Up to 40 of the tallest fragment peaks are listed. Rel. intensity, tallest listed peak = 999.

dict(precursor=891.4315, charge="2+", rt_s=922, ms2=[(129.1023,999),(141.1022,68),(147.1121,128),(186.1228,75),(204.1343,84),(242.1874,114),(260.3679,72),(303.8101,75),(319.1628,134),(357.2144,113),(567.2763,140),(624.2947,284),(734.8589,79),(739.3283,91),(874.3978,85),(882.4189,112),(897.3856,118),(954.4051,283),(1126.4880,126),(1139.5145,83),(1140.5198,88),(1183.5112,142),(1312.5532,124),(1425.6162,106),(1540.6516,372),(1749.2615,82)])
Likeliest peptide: LKDLETQSQDGTFD[+57.0215]K
Posterior probability: 0.70
Peaks accounted for: y1-H2O (129.1023) | y1 (147.1121) | b2 (242.1874) | y2 (319.1628) | b3 (357.2144) | y4 (567.2763) | y5 (624.2947) | y6 (739.3283) | parent-H2O²⁺ (882.4189) | y8 (954.4051) | y10 (1183.5112) | y11 (1312.5532) | y13 (1540.6516)

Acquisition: The sample was prepared from Escherichia coli. The digesting enzyme was trypsin. Fragmented by HCD.